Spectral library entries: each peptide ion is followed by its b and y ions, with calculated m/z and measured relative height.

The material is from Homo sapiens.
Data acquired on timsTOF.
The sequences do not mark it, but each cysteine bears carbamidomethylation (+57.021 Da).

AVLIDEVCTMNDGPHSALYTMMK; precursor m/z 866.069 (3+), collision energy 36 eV
278.153	69	y2
284.197	68	b3
397.281	49	b4
510.241	52	y4
512.308	40	b5
589.788	53	y10^2
618.299	45	y11^2
641.350	27	b6
673.305	27	y5
732.834	53	y13^2
740.419	36	b7
786.389	34	y6
798.354	55	y14^2
848.878	53	y15^2
857.426	16	y7
870.390	8	b16^2
928.894	92	y16^2
944.458	22	y8
978.428	26	y17^2
1042.949	41	y18^2
1043.982	38	b19^2
1094.506	45	b20^2
1100.463	70	y19^2
1157.005	50	y20^2
1178.570	100	y10
1213.547	36	y21^2
1235.591	45	y11
1350.618	46	y12

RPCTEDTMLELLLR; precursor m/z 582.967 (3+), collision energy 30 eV
514.371	62	y4
552.310	76	y9^2
643.414	100	y5
759.309	43	b6
860.357	57	b7
1104.481	19	b9
1233.524	14	b10

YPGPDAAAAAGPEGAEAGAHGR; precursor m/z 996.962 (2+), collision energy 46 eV
497.258	63	y5
568.295	93	y6
672.299	100	b7
814.373	80	b9
1108.513	62	y12
1250.587	52	y14

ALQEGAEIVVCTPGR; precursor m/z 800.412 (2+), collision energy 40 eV
313.187	42	b3
570.288	32	b6
590.271	100	y5
689.340	8	y6
699.331	61	b7
788.408	41	y7
812.415	50	b8
901.492	27	y8
1030.535	32	y9
1158.594	30	y11

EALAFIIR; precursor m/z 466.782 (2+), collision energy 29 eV
288.203	22	y2
314.171	17	b3
385.208	30	b4
401.287	54	y3
532.277	15	b5
548.355	78	y4
619.393	100	y5
732.477	87	y6
803.514	23	y7

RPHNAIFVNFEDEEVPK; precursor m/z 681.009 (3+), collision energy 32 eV
244.166	60	y2
288.654	71	b5^2
343.234	57	y3
391.220	72	b3
418.730	55	b7^2
468.264	73	b8^2
505.263	74	b4
525.286	72	b9^2
576.300	8	b5
676.822	90	y11^2
689.384	37	b6
716.346	38	y6
733.364	100	y12^2
836.453	72	b7
845.389	36	y7
935.521	8	b8
992.457	8	y8
1049.564	66	b9
1106.500	95	y9
1205.568	16	y10
1352.637	32	y11

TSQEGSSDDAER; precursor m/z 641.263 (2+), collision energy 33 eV
375.199	87	y3
446.188	100	b4
590.242	92	b6
605.253	10	y5
779.317	41	y7
836.338	87	y8
965.381	25	y9
1093.439	69	y10